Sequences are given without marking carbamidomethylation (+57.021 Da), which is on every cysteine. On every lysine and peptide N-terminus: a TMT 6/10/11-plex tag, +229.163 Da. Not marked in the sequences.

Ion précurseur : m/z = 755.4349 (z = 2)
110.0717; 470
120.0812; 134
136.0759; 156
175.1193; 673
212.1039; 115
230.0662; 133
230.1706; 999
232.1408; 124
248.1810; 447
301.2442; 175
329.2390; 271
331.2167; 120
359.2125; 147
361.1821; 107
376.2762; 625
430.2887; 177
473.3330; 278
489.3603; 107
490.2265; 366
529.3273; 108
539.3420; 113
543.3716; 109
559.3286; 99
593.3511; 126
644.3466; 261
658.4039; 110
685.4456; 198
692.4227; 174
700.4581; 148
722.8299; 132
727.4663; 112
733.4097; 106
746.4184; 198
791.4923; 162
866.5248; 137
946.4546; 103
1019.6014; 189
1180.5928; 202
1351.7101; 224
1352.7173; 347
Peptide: EGIDETFIK, probability 99%
Mods: only the fixed ones; Elemental formula: C63[13C]8H114N12[15N]2O21; Calculated monoisotopic mass: 1508.8492 Da; Error: +4.0 ppm; Matched intensity: 28%; Source protein: HEAT repeat-containing protein 1 (Heatr1, M0R3U0); Taxon: Rattus norvegicus
Peak labels: 120.0812 [immonium F]; 230.1706 [whole tag]; 331.2167 [a1]; 359.2125 [b1]; 376.2762 [y1]; 489.3603 [y2]; 644.3466 [b4]; 866.5248 [y5]
Probably co-isolated: VTYVVLDEADR, 2+, precursor 754.91. Ions: 175.1193 [y1]; 361.1821 [y3]; 430.2887 [b2]; 490.2265 [y4]; 593.3511 [b3]; 692.4227 [b4]; 791.4923 [b5]; 1019.6014 [b7]; 1180.5928 [y10]

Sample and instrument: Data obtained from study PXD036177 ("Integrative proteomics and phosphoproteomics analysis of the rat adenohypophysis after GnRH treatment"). Organism of origin: Rattus norvegicus. Sample conditions: material: adenohypophysis; multiplexed conditions: negative control and GnRH (gonadorelin) treated. Enzyme used for proteolysis: trypsin. Instrument: Q Exactive HF, HCD.